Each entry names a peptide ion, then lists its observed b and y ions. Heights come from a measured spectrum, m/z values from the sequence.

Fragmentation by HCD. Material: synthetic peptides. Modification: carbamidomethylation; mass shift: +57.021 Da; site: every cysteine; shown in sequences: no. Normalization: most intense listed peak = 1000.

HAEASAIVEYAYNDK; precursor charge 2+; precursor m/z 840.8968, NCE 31
147.113 <110> y1,
209.103 <1000> b2,
262.140 <180> y2,
338.146 <210> b3,
376.183 <340> y3,
390.206 <70> b8^2+,
409.183 <190> b4,
454.727 <70> b9^2+,
496.215 <90> b5,
536.259 <50> b10^2+,
539.246 <350> y4,
567.252 <240> b6,
571.777 <20> b11^2+,
610.283 <280> y5,
680.336 <330> b7,
773.346 <250> y6,
779.405 <200> b8,
902.389 <190> y7,
908.447 <240> b9,
1001.457 <200> y8,
1071.510 <90> b10,
1114.542 <140> y9,
1142.548 <150> b11,
1185.579 <110> y10,
1272.611 <200> y11,
1305.611 <30> b12,
1343.648 <160> y12,
1472.690 <300> y13,
1534.681 <40> b14,
1543.728 <170> y14

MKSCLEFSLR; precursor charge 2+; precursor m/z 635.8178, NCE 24
175.119 <50> y1,
260.143 <330> b2,
347.175 <80> b3,
375.235 <50> y3,
507.205 <30> b4,
522.303 <90> y4,
570.298 <260> y9^2+,
620.289 <60> b5,
651.346 <140> y5,
749.332 <40> b6,
764.430 <100> y6,
896.400 <30> b7,
924.461 <160> y7,
1011.493 <1000> y8,
1096.517 <10> b9,
1139.588 <40> y9

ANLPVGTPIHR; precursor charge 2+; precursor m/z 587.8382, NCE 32
175.119 <90> y1,
186.087 <1000> b2,
299.171 <140> b3,
312.178 <40> y2,
390.230 <20> y7^2+,
396.224 <20> b4,
438.756 <740> y8^2+,
495.293 <130> b5,
522.315 <290> y4,
623.362 <60> y5,
680.384 <490> y6,
779.452 <200> y7,
876.505 <930> y8,
989.589 <30> y9

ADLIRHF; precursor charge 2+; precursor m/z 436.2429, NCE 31
166.086 <270> y1,
187.071 <270> b2,
286.669 <70> y4^2+,
300.155 <120> b3,
303.145 <270> y2,
343.211 <470> y5^2+,
353.703 <60> b6^2+,
400.724 <300> y6^2+,
459.246 <610> y3,
569.341 <330> b5,
572.330 <1000> y4,
685.414 <790> y5,
706.399 <140> b6,
800.441 <570> y6

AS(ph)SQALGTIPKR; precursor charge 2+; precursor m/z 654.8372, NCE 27
175.119 <80> y1,
392.756 <10> y7^2+,
400.267 <480> y3,
428.274 <20> y8^2+,
454.133 <20> b4,
492.303 <50> y9^2+,
513.351 <110> y4,
525.170 <20> b5,
535.819 <120> y10^2+,
614.398 <160> y5,
619.319 <10> y11^2+,
671.420 <1000> y6,
784.504 <460> y7,
855.541 <320> y8,
983.600 <50> y9

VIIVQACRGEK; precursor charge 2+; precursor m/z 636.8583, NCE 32
147.113 <80> y1,
213.160 <1000> b2,
276.155 <10> y2,
326.244 <480> b3,
333.177 <30> y3,
424.706 <90> y7^2+,
425.312 <70> b4,
474.240 <290> y8^2+,
489.278 <30> y4,
530.782 <520> y9^2+,
587.324 <220> y10^2+,
624.408 <20> b6,
649.309 <130> y5,
720.346 <430> y6,
848.404 <760> y7,
940.540 <20> b8,
947.473 <790> y8,
1060.557 <700> y9,
1126.604 <80> b10,
1173.641 <20> y10

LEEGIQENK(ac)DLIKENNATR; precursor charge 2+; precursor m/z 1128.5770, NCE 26
175.119 <80> y1,
243.134 <70> b2,
429.198 <90> b4,
575.290 <330> y5,
704.332 <510> y6,
793.910 <90> y13^2+,
832.427 <930> y7,
857.940 <450> y14^2+,
942.992 <660> y16^2+,
945.511 <150> y8,
1007.514 <1000> y17^2+,
1058.595 <500> y9,
1072.035 <160> y18^2+,
1173.622 <540> y10,
1311.643 <90> b11,
1343.728 <330> y11,
1424.727 <100> b12,
1457.771 <320> y12,
1714.872 <110> y14